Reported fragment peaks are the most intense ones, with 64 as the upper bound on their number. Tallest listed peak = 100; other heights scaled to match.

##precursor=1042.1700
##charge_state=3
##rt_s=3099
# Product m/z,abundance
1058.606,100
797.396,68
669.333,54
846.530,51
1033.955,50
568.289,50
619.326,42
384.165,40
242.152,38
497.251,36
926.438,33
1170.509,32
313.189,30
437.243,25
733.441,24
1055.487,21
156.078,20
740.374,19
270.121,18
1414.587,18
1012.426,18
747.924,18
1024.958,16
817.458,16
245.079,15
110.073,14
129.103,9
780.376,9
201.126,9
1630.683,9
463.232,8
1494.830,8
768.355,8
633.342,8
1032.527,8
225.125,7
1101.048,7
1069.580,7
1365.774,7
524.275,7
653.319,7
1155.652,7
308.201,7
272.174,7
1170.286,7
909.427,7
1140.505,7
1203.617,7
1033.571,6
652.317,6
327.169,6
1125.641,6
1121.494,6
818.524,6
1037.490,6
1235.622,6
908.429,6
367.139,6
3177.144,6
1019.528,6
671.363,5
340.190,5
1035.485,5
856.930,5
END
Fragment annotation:
Imm-H: 110.073
y1: 156.078
b2-17: 225.125
b2: 242.152
int. ED: 245.079
y2: 270.121
int. PPL: 308.201
b3: 313.189
int. PLE: 340.190
y3-17: 367.139
y3: 384.165
int. PPLE: 437.243
int. HLPD: 463.232
y4: 497.251
int. PPLES: 524.275
y5: 568.289
y6-17: 652.317
int. PPLESE: 653.319
y6: 669.333
b7: 733.441
y7: 740.374
b14^2: 747.924
y8-17: 780.376
y8: 797.396
b8: 846.530
y9-18: 908.429
y9-18 isotope: 909.427
y9: 926.438
y19-18^2: 1024.958
y19^2: 1033.955
y10: 1055.487
b10: 1058.606
b11: 1155.652
y11: 1170.509
y13: 1414.587
b14: 1494.830
Candidate sequences:
* IQALGLHLPDPPLESEDEDEEGATALNNH (prob. 99%)
Modified residues: none
Chemical formula: C133H206N36O51
Calculated mass: 3123.4633 Da
Precursor mass error: +8.0 ppm
Share of listed intensity explained: 78%
Cleavages seen: 19 of 28
From protein: Male-enhanced antigen 1 (MEA1, Q16626)
Taxon: Homo sapiens
Observed mass: 3123.488 Da

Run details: Material from Homo sapiens was analysed. MS/MS fragmentation: HCD.